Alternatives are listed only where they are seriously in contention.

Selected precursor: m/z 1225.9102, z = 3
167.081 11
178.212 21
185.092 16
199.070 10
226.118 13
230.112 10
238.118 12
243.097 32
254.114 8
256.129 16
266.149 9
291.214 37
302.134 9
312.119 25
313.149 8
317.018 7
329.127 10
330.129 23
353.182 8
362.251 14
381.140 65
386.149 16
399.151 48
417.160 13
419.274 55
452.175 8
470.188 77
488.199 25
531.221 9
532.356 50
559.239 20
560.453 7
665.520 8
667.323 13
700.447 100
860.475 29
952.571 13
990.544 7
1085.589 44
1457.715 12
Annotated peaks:
291.214,y1
362.251,y2
419.274,y3
532.356,y4
700.447,y6
860.475,y7
1085.589,y10
1457.715,y16
243.097,b2
330.129,b3
417.160,b4
488.199,b5
559.239,b6
312.119,b3-H2O
399.151,b4-H2O
470.188,b5-H2O
302.134,a3
167.081,internal SP-H2O
185.092,internal SP
226.118,internal PGA
230.112,internal TQ
238.118,internal PSA-H2O
256.129,internal PSA
313.149,internal QSP
329.127,internal AC(cam)P
386.149,internal PGAC(cam)
Hits:
  (ac)-AESSAATQSPSVSSSSSGAEPSALGGGGGSPGAC(cam)PALGAK(itraq4) [probable]
Modified residues: acetylation on the N-terminus, carbamidomethylation on C34 and an iTRAQ 4-plex tag on K40
Explained intensity: 79%
Bonds covered: 13 of 39
Protein's organism: Mus musculus
Precursor neutral mass: 3674.709 Da
Residues whose order the peaks leave open: A1-E2, T7-L24, G25-S30, P31-A33, P35-A36

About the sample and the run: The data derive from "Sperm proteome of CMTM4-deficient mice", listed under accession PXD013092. The sample material stems from Mus musculus. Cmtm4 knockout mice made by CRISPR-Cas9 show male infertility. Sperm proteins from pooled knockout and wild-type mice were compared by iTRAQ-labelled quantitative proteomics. Experimental condition: material: sperm; itraq mix: Cmtm4 knockout and wild type. Proteins were subjected to digestion with trypsin. Spectra from Q Exactive.